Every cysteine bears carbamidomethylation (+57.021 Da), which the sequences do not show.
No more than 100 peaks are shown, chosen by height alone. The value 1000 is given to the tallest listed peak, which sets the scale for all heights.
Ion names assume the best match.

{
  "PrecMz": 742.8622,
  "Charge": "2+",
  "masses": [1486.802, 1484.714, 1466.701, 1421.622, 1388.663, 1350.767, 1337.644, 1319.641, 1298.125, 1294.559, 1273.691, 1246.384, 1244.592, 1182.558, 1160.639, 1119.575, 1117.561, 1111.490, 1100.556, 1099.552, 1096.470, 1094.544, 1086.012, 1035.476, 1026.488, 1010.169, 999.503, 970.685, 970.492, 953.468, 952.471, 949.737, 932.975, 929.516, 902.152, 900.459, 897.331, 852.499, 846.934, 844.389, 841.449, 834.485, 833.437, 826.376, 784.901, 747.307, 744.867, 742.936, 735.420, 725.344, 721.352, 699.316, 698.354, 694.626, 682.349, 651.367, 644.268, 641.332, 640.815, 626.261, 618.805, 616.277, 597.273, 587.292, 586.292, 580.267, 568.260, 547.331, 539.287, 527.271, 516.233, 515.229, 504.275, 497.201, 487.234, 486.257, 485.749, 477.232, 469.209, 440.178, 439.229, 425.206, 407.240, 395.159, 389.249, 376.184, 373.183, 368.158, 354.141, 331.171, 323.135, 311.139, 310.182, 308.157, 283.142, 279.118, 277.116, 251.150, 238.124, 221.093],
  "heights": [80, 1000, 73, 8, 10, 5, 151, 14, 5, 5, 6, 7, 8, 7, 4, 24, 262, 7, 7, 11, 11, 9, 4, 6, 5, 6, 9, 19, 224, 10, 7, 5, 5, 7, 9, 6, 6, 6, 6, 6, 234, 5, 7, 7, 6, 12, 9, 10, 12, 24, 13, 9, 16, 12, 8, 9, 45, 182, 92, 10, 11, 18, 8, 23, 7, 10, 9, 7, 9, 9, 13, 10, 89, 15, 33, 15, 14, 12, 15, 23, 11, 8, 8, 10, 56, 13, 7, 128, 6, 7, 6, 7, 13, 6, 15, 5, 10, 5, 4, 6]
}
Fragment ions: 389.249 y3 +ITR, 504.275 y4 +D, 641.332 y5 +H, 841.449 y7 +VT, 970.492 y8 +E, 485.749 y8^2, 1117.561 y9 +F, 640.815 y10^2 +Y, 1337.644 y11 +G, 368.158 b3 +FGY, 515.229 b4 +F, 644.268 b5 +E, 844.389 b7 +VT, 1096.470 b9 +HD, 953.468 y8-NH3, 477.232 y8-NH3^2, 1099.552 y9-H2O, 1319.641 y11-H2O, 626.261 b5-H2O, 826.376 b7-H2O, 487.234 a4, 616.277 a5, 1484.714 precursor, 221.093 int(GY), 277.116 int(FE), 283.142 int(YF-CO), 311.139 int(YF), 354.141 int(THD), 376.184 int(FEV), 440.178 int(YFE), 497.201 int(GYFE), 1100.556 y9-H2O M+1
Call: FGYFEVTHDITR
Confidence: confident
Other candidates: -
Mods: none
Monoisotopic mass: 1483.7096 Da
Matched intensity: 78%
Bond coverage: 8 of 11
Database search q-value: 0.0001
Measured neutral mass: 1483.710 Da
Peptide ends: one end was not made by the enzyme
Order not fixed by the main ion series: V6-T7, I10-R12

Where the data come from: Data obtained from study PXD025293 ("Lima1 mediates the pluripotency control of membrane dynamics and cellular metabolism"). The sample derives from Mus musculus. The protease here was trypsin. The instrument was timsTOF Pro. Where isotope peaks gave a fragment's charge, it was converted to its singly charged m/z.